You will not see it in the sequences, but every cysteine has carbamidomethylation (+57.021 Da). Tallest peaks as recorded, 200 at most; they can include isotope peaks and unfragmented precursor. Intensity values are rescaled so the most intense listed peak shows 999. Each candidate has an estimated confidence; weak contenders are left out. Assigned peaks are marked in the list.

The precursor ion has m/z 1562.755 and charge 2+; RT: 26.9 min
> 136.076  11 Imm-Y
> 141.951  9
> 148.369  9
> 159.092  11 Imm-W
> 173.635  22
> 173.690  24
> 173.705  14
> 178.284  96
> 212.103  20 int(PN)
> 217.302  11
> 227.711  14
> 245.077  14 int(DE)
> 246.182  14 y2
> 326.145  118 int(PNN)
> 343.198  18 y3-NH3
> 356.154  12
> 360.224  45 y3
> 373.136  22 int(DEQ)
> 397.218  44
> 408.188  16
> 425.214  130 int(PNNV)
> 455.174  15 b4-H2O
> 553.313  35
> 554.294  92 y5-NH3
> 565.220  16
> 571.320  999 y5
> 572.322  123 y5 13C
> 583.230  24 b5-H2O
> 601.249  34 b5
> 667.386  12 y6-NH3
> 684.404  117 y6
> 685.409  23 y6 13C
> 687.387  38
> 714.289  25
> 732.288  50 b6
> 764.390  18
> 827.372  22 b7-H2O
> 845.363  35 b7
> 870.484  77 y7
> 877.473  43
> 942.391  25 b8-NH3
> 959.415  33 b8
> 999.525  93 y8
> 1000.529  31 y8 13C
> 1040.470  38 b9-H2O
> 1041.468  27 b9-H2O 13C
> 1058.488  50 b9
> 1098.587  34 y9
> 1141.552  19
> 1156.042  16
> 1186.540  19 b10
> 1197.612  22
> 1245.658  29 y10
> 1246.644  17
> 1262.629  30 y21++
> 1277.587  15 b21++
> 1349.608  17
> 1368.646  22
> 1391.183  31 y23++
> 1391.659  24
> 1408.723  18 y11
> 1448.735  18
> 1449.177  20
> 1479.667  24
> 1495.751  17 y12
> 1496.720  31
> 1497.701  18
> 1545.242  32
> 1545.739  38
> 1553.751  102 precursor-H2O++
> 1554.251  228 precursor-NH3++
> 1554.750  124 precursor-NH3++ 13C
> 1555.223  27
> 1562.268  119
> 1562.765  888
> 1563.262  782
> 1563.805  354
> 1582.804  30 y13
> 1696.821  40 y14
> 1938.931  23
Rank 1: EVDEQMLNVQNKNSSYFVEWIPNNVK
Confidence: firm, 99%
Mods: none
Matched intensity: 51%
Cleavages seen: 19 of 25
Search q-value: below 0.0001
Neutral mass: 3123.495 Da
Order not fixed by the main ion series: E1-D3, E4-Q5, N11-K12, P22-N23, V25-K26

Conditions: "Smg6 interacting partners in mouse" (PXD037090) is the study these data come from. Taxonomy: Mus musculus. Protein cleavage by trypsin. MS/MS on LTQ Orbitrap Elite, fragmentation by HCD.